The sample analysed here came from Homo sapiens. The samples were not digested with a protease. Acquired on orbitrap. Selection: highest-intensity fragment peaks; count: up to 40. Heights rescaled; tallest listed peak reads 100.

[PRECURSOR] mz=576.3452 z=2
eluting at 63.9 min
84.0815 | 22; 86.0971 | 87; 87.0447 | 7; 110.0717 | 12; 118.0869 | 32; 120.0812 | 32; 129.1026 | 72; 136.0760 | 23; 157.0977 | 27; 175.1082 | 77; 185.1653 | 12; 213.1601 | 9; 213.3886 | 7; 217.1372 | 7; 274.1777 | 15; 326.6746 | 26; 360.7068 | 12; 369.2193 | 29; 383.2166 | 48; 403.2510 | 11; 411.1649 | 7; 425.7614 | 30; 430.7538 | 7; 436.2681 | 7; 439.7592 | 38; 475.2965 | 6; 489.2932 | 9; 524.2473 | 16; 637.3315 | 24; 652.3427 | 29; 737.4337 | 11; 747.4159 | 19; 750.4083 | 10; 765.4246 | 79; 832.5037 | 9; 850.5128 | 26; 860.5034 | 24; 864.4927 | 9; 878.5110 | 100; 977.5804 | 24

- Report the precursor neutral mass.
  1150.676 Da. Working: subtract the proton mass 1.00728 from the m/z, then multiply by 2.

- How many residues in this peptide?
  It has 11 residues.

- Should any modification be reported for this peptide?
  Nope.

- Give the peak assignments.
  - 118.0869: y1 +V
- 175.1082: y2 +G
- 274.1777: y3 +V
- 436.2681: b4
- 652.3427: b6 +TD
- 326.6746: b6^2
- 765.4246: b7 +I
- 383.2166: b7^2
- 878.5110: b8 +L
- 439.7592: b8^2
- 977.5804: b9 +V
- 489.2932: b9^2
- 157.0977: y2-H2O
- 747.4159: b7-H2O
- 860.5034: b8-H2O
- 430.7538: b8-H2O^2
- 737.4337: a7
- 850.5128: a8
- 185.1653: internal-LV-CO
- 213.1601: internal-LV
- 411.1649: internal-GHTD
- 84.0815: immonium K-NH3
- 86.0971: immonium L/I
- 110.0717: immonium H

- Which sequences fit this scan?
  KLGHTDILVGV
How sure: 99%
Other contenders: none in contention

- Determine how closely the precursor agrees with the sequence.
  The m/z should be 576.3428 in theory, so the error is +4.2 ppm.